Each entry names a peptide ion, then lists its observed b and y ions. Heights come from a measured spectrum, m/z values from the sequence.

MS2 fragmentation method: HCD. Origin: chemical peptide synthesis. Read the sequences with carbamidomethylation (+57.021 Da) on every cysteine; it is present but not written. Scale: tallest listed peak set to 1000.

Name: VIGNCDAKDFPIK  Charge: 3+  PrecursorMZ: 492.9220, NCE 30
m=147.113 i=210 <y1>, m=213.160 i=110 <b2>, m=260.197 i=60 <y2>,
m=310.176 i=20 <y5²⁺>, m=357.250 i=180 <y3>, m=409.742 i=40 <y7²⁺>,
m=504.318 i=230 <y4>, m=547.271 i=150 <y9²⁺>, m=604.292 i=80 <y10²⁺>,
m=619.345 i=90 <y5>, m=632.803 i=1000 <y11²⁺>, m=689.345 i=290 <y12²⁺>,
m=747.440 i=60 <y6>, m=818.477 i=80 <y7>, m=933.504 i=90 <y8>,
m=1093.535 i=60 <y9>

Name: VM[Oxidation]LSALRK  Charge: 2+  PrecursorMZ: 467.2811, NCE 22
m=147.113 i=100 <y1>, m=247.111 i=670 <b2>, m=303.214 i=40 <y2>,
m=344.229 i=20 <y6²⁺>, m=360.195 i=140 <b3>, m=394.228 i=60 <b7²⁺>,
m=416.298 i=50 <y3>, m=417.747 i=560 <y7²⁺>, m=447.227 i=40 <b4>,
m=487.335 i=110 <y4>, m=518.264 i=10 <b5>, m=574.367 i=450 <y5>,
m=687.451 i=1000 <y6>, m=787.449 i=40 <b7>, m=834.487 i=60 <y7>

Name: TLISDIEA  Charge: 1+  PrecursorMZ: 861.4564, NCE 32
m=215.139 i=1000 <b2>, m=219.098 i=80 <y2>, m=328.223 i=260 <b3>,
m=332.182 i=50 <y3>, m=415.255 i=50 <b4>, m=530.282 i=490 <b5>,
m=643.366 i=60 <b6>

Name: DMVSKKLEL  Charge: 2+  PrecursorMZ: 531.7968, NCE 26
m=132.102 i=278 <y1>, m=247.075 i=944 <b2>, m=261.145 i=56 <y2>,
m=346.143 i=222 <b3>, m=408.763 i=722 <y7²⁺>, m=466.250 i=278 <b8²⁺>,
m=474.283 i=500 <y8²⁺>, m=502.324 i=167 <y4>, m=630.419 i=167 <y5>,
m=689.365 i=111 <b6>, m=717.451 i=1000 <y6>, m=802.449 i=167 <b7>,
m=816.519 i=611 <y7>, m=931.492 i=111 <b8>

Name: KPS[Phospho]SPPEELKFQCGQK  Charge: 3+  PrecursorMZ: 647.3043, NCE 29
m=147.113 i=250 <y1>, m=226.155 i=760 <b2>, m=289.123 i=40 <b5²⁺>,
m=332.193 i=100 <y3>, m=384.179 i=50 <y6²⁺>, m=448.226 i=250 <y7²⁺>,
m=480.185 i=130 <b4>, m=492.223 i=140 <y4>, m=504.768 i=340 <y8²⁺>,
m=569.290 i=170 <y9²⁺>, m=577.238 i=70 <b5>, m=620.282 i=210 <y5>,
m=660.815 i=60 <b11²⁺>, m=682.337 i=100 <y11²⁺>, m=724.845 i=80 <b12²⁺>,
m=730.864 i=500 <y12²⁺>, m=767.350 i=1000 <y6>, m=774.380 i=350 <y13²⁺>,
m=803.333 i=170 <b7>, m=804.860 i=50 <b13²⁺>, m=895.445 i=390 <y7>,
m=897.400 i=110 <b15²⁺>, m=906.405 i=100 <y15²⁺>, m=932.376 i=310 <b8>,
m=1045.460 i=290 <b9>, m=1363.667 i=80 <y11>

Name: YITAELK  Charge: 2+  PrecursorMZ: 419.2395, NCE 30
m=147.113 i=100 <y1>, m=260.197 i=330 <y2>, m=277.155 i=90 <b2>,
m=389.239 i=80 <y3>, m=460.277 i=120 <y4>, m=561.324 i=1000 <y5>,
m=674.408 i=210 <y6>

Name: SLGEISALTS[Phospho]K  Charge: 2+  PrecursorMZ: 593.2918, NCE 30
m=147.113 i=380 <y1>, m=201.123 i=650 <b2>, m=258.145 i=220 <b3>,
m=314.111 i=30 <y2>, m=387.187 i=300 <b4>, m=415.159 i=80 <y3>,
m=500.271 i=120 <b5>, m=528.243 i=100 <y4>, m=599.280 i=140 <y5>,
m=686.312 i=580 <y6>, m=799.396 i=370 <y7>, m=928.439 i=60 <y8>,
m=985.460 i=1000 <y9>

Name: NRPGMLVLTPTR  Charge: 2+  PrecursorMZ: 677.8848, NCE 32
m=175.119 i=290 <y1>, m=271.151 i=460 <b2>, m=276.167 i=10 <y2>,
m=373.219 i=130 <y3>, m=384.713 i=30 <b7²⁺>, m=441.255 i=20 <b8²⁺>,
m=474.267 i=70 <y4>, m=491.779 i=20 <b9²⁺>, m=542.813 i=120 <y10²⁺>,
m=556.266 i=20 <b5>, m=587.351 i=120 <y5>, m=620.863 i=40 <y11²⁺>,
m=686.420 i=140 <y6>, m=768.419 i=120 <b7>, m=799.504 i=110 <y7>,
m=881.503 i=120 <b8>, m=930.544 i=30 <y8>, m=982.550 i=210 <b9>,
m=987.566 i=80 <y9>, m=1084.618 i=1000 <y10>, m=1180.651 i=100 <b11>

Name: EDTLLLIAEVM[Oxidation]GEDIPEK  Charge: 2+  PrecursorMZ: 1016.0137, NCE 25
m=147.113 i=70 <y1>, m=346.124 i=70 <b3>, m=373.208 i=1000 <y3>,
m=459.209 i=160 <b4>, m=486.292 i=140 <y4>, m=572.293 i=350 <b5>,
m=601.319 i=30 <y5>, m=685.377 i=450 <b6>, m=787.383 i=180 <y7>,
m=798.461 i=270 <b7>, m=869.498 i=180 <b8>, m=934.419 i=190 <y8>,
m=998.540 i=160 <b9>, m=1033.487 i=190 <y9>, m=1097.609 i=110 <b10>,
m=1162.530 i=330 <y10>, m=1233.567 i=820 <y11>, m=1244.644 i=40 <b11>,
m=1346.651 i=520 <y12>, m=1459.735 i=300 <y13>, m=1545.735 i=80 <b14>,
m=1572.819 i=80 <y14>, m=1658.819 i=90 <b15>

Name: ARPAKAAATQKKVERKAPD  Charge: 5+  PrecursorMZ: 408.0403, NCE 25
m=228.146 i=231 <b2>, m=231.098 i=231 <y2>, m=262.669 i=77 <b5²⁺>,
m=298.187 i=308 <b6²⁺>, m=396.235 i=769 <b4>, m=407.725 i=308 <y7²⁺>,
m=433.917 i=154 <y11³⁺>, m=457.597 i=385 <y12³⁺>, m=471.772 i=231 <y8²⁺>,
m=481.276 i=1000 <y13³⁺>, m=504.955 i=1000 <y14³⁺>, m=524.330 i=308 <b5>,
m=535.819 i=231 <y9²⁺>, m=536.322 i=77 <b15³⁺>, m=650.373 i=154 <y11²⁺>,
m=685.891 i=231 <y12²⁺>

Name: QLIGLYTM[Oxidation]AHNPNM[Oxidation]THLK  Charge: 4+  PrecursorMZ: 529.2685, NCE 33
m=147.113 i=317 <y1>, m=242.150 i=342 <b2>, m=260.197 i=268 <y2>,
m=355.234 i=195 <b3>, m=397.256 i=195 <y3>, m=412.255 i=171 <b4>,
m=428.721 i=293 <y7²⁺>, m=498.303 i=219 <y4>, m=525.340 i=73 <b5>,
m=530.578 i=122 <y13³⁺>, m=554.272 i=317 <y9²⁺>, m=589.790 i=268 <y10²⁺>,
m=645.339 i=219 <y5>, m=663.308 i=463 <y11²⁺>, m=713.832 i=1000 <y12²⁺>,
m=759.382 i=98 <y6>, m=795.364 i=780 <y13²⁺>, m=851.906 i=49 <y14²⁺>,
m=856.435 i=708 <y7>, m=880.416 i=244 <y15²⁺>, m=970.477 i=317 <y8>,
m=1107.536 i=122 <y9>, m=1178.573 i=49 <y10>